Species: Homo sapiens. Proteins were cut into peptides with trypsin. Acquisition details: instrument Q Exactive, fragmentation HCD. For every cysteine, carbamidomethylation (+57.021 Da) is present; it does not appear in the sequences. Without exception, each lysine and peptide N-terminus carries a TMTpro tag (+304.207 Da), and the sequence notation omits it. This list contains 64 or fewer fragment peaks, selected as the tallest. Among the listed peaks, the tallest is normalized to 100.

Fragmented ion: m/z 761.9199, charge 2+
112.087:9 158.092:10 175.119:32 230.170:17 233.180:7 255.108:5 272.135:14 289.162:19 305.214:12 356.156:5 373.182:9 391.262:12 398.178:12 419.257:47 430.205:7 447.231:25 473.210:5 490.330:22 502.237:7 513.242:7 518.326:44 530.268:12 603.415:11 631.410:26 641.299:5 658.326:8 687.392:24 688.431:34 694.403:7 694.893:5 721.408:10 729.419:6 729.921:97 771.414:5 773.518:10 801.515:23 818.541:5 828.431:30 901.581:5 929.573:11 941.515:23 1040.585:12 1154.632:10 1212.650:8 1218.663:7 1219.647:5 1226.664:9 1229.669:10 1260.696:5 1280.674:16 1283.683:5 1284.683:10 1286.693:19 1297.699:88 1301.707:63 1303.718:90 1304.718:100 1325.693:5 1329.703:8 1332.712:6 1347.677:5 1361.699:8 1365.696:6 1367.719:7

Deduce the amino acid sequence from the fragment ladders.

Given a precursor m/z of 761.9199 and a charge of 2+, the neutral mass equals 1521.825 Da.

Series: y; read from: C-terminus; start: water plus a proton (19.018):
y1 175.119: +156.101 = R
y2 289.162: +114.043 = N
y4 447.231: +158.069 = tentatively A + S, or G + T, order unknown
From the final y ion to the full peptide (MH+): 1075.60 = unidentified residues

Reading the b ions from the N-terminus, with a proton (1.007) as the start:
b1 419.257: +418.250 = N with the terminal +304.21
b2 518.326: +99.069 = V
b3 631.410: +113.084 = L/I
b4 688.431: +57.021 = G
b5 801.515: +113.084 = L/I
b6 929.573: +128.058 = Q

Across the two ladders, b 929.573 to the complement of y 447.231: 147.04 = M(+15.99)

These steps get as far as NVLGLQM[Oxidation][158.069]NR, leaving the gaps open. L is written for L/I.

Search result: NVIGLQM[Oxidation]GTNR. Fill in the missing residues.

158.069: GT, 158.069 by calculation
Calculated mass 1521.826 Da; observed 1521.825 Da.

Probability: 0.99
Ions assigned: R-NH3 immonium = 112.09 | y(1)-NH3+ = 158.09 | y(1)+ = 175.12 | y(2)-NH3+ = 272.14 | y(2)+ = 289.16 | intact tag = 305.21 | y(3)-NH3+ = 373.18 | a(1)+ = 391.26 | b(1)+ = 419.26 | y(4)-NH3+ = 430.21 | y(4)+ = 447.23 | a(2)+ = 490.33 | b(2)+ = 518.33 | y(5)-CH4SO+ = 530.27 | a(3)+ = 603.42 | b(3)+ = 631.41 | y(6)-CH4SO+ = 658.33 | b(4)+ = 688.43 | precursor-CH4SO++ = 729.92 | y(7)-CH4SO+ = 771.41 | a(5)+ = 773.52 | b(5)+ = 801.52 | y(8)-CH4SO+ = 828.43 | a(6)+ = 901.58 | b(6)+ = 929.57 | y(9)-CH4SO+ = 941.52 | y(10)-CH4SO+ = 1040.59